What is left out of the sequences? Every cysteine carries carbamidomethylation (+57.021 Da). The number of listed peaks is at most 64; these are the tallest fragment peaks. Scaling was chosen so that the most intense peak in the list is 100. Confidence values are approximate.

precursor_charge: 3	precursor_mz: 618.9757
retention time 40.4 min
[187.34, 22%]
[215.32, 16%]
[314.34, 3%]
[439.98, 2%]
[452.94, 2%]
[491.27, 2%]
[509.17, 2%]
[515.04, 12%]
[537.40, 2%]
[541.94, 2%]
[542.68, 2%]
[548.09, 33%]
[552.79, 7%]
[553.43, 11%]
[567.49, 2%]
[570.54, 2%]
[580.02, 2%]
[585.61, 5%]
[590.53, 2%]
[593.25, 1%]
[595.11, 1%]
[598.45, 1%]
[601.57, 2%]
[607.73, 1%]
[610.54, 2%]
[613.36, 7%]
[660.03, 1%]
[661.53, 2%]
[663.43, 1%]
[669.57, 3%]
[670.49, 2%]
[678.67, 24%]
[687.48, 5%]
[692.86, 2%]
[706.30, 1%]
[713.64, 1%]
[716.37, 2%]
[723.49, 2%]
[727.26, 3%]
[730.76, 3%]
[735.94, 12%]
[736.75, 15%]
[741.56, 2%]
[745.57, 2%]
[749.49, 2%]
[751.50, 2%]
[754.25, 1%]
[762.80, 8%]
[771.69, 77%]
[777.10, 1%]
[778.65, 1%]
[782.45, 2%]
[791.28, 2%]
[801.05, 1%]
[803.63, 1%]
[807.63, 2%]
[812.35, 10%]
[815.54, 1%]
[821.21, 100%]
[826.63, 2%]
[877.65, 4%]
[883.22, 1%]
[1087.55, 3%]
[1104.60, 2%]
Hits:
1) TLVADNHPESERISMR (prob. 99%)
Modifications: none; Calculated mass: 1853.9054 Da; Precursor mass error: -0.1 ppm; Intensity explained: 73%; Bond coverage: 6 of 15; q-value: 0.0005; Taxon: Pogona vitticeps
Fragment assignments: y14 2+ at 821.21, y13 2+ at 771.69, y14 3+ at 548.09, y11 2+ at 678.67, a2 at 187.34, b2 at 215.32, y13 3+ at 515.04, y12 2+ at 735.94, y14-NH3 2+ or y14-H2O 2+ at 812.35, y9 2+ at 552.79, y15 3+ at 585.61, y15 2+ at 877.65, b3 at 314.34, y9-NH3 at 1087.55, b7 at 751.50

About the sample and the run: Species of origin: Pogona vitticeps. The protease used was trypsin. What were the spectra measured on? Orbitrap Fusion Lumos. Fragment masses are of low resolution, good to about 0.5 m/z.